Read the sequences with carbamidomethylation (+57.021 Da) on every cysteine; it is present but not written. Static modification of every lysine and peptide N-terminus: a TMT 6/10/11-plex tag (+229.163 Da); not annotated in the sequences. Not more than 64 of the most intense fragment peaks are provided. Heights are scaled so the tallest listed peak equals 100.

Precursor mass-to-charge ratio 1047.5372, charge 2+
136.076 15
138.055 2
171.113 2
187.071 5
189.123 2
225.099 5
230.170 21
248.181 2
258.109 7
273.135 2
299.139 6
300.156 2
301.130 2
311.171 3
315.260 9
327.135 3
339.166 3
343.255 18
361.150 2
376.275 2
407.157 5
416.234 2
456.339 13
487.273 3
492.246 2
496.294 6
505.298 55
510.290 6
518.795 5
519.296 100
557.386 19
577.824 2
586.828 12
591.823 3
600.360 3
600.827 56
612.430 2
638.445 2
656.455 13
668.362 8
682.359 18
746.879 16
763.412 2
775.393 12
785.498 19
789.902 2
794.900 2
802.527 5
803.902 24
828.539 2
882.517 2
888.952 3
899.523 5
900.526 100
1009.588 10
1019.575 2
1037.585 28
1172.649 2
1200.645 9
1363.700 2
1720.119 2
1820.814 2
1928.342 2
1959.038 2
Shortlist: {"ILTVEDHYYEGGIGEAV": "99%"}
PTMs: only the fixed ones; Chemical formula: C92[13C]4H145N20[15N]O31; Calculated monoisotopic mass: 2093.0520 Da; Mass error: +3.7 ppm; Explained intensity: 65%; Bond coverage: 14 of 16; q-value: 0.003; Organism: Homo sapiens; Measured neutral mass: 2093.060 Da; Residues the ladder does not order: I13-G14, A16-V17
Peaks accounted for:
136.08 → imm(Y)
171.11 → y(2)-18
187.07 → internal EG
189.12 → y(2)
230.17 → whole tag
258.11 → internal GEA
273.14 → internal HY-28
299.14 → internal YY-28
300.16 → y(3)-18
301.13 → internal HY
315.26 → a(1)
327.14 → internal YY
343.26 → b(1)
407.16 → internal YEGG
456.34 → b(2)
557.39 → b(3)
591.82 → b(8)-18^2
600.83 → b(8)^2
638.45 → b(4)-18
656.46 → b(4)
682.36 → b(9)^2
746.88 → b(10)^2
775.39 → b(11)^2
785.50 → b(5)
794.90 → b(12)-18^2
803.90 → b(12)^2
882.52 → b(6)-18
888.95 → b(14)^2
900.53 → b(6)
1009.59 → a(7)
1019.58 → b(7)-18
1037.59 → b(7)
1172.65 → a(8)
1200.65 → b(8)
1363.70 → b(9)

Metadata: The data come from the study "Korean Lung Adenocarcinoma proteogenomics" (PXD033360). The sample derives from Homo sapiens. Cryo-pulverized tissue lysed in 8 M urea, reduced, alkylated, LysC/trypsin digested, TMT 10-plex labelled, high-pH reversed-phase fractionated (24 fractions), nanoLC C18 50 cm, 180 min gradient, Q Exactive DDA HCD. Digestion protease: trypsin. Which instrument and fragmentation? Q Exactive and HCD.